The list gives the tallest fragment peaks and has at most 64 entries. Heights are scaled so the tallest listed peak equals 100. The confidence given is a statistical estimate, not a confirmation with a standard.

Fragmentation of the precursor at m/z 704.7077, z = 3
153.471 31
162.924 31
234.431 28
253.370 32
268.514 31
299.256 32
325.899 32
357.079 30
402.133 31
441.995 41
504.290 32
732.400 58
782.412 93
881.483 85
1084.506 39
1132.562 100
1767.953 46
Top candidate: FRSILDLDDGVVSQTYKR - probable
Modifications: none
Mass error: +0.1 ppm
Explained intensity: 48%
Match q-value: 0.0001
Protein: Periplakin (PPL, A0A671V0I1)
Position in protein: 808-825
Neutral mass: 2111.101 Da
Annotated peaks:
- 504.290: b4
- 732.400: b6
- 782.412: y6
- 881.483: y7
- 1132.562: b10

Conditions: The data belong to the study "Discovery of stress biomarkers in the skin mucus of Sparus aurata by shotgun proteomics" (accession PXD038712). Taxon: Sparus aurata. The sample: material: skin mucus; treatment: hypoxia. Digestion protease: trypsin. Mass spectrometer used: Q Exactive.